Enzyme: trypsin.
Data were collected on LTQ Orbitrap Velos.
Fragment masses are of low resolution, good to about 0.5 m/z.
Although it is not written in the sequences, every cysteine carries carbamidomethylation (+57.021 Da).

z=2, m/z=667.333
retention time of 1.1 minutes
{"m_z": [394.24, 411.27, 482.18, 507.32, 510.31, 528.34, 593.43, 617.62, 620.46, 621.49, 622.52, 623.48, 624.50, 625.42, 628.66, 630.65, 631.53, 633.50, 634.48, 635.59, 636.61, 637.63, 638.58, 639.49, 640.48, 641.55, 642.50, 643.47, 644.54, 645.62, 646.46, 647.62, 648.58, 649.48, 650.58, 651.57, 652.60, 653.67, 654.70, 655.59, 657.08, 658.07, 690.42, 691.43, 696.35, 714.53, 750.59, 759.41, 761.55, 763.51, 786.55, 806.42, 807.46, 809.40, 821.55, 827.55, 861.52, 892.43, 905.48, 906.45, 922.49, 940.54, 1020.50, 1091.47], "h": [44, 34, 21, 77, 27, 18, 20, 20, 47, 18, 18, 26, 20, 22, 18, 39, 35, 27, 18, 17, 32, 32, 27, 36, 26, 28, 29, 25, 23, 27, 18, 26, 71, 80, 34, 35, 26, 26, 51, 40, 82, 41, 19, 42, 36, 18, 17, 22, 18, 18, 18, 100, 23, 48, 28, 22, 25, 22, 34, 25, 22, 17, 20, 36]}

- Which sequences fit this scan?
  EIADVDAIICSK 0.99

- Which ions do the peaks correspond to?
  806.42 (y7) | 507.32 (y4) | 809.40 (b8-18) | 620.46 (y5) | 394.24 (y3) | 691.43 (y6) | 696.35 (b7-18) | 1091.47 (y10) | 411.27 (b4-18) | 905.48 (y8) | 510.31 (b5-18) | 906.45 (y8 13C) | 807.46 (y7 13C) | 625.42 (b6-18) | 827.55 (b8) | 922.49 (b9-18) | 1020.50 (y9) | 528.34 (b5) | 621.49 (y5 13C) | 940.54 (b9)

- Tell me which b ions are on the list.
  b5, b8 and b9.